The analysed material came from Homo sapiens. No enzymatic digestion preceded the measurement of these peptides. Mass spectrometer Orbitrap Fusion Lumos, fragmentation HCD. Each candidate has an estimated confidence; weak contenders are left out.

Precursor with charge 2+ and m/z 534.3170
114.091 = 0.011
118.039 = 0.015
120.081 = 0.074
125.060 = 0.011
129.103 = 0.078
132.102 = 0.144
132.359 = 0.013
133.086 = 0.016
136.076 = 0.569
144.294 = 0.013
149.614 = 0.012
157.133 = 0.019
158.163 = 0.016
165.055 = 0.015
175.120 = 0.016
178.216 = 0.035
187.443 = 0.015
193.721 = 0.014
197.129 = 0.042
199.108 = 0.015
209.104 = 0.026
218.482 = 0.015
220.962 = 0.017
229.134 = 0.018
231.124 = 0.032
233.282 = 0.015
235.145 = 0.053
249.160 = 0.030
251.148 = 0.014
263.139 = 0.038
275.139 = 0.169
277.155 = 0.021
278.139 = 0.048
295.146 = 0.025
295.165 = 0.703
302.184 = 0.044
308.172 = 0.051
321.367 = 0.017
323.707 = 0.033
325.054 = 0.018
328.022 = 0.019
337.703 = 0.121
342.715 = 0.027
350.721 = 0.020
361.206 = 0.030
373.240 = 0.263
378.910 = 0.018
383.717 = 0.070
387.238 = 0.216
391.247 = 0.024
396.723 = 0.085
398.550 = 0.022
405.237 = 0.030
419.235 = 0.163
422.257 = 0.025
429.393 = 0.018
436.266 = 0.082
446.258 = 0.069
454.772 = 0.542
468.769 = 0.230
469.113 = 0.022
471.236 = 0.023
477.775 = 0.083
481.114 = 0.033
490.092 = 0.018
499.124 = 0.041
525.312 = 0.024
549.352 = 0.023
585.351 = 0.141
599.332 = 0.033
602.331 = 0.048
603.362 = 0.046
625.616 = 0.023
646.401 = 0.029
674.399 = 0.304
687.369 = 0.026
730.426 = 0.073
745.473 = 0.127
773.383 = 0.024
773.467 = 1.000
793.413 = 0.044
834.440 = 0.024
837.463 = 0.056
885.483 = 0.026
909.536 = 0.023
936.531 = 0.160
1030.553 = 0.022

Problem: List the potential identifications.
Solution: [Gln->pyro-Glu]-QLIKHAVYL (high, 99%)

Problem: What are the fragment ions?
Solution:
114.09 y1-H2O
132.10 y1
136.08 immonium Y
197.13 a2
209.10 int(HA)
235.15 int(VY-CO)
263.14 int(VY)
277.16 y2-H2O
295.17 y2
302.18 b5 2+
308.17 int(HAV)
337.70 b6 2+
387.24 b7 2+
422.26 y7 2+
436.27 int(KHAV)
468.77 b8 2+
471.24 int(HAVY)
525.31 precursor-H2O 2+
585.35 b5-H2O
602.33 y5
603.36 b5
646.40 a6
674.40 b6
730.43 y6
745.47 a7
773.47 b7
936.53 b8

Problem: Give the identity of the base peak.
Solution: The ion b7 accounts for m/z 773.467: the first 7 residues (QLIKHAV), charge 1+.

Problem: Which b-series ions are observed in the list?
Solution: b5, b6, b7 and b8.

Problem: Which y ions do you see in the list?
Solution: y1, y2, y5, y6 and y7.

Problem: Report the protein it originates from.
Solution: Amyloid protein-binding protein 2 (APPBP2, Q92624), residues 267 to 275.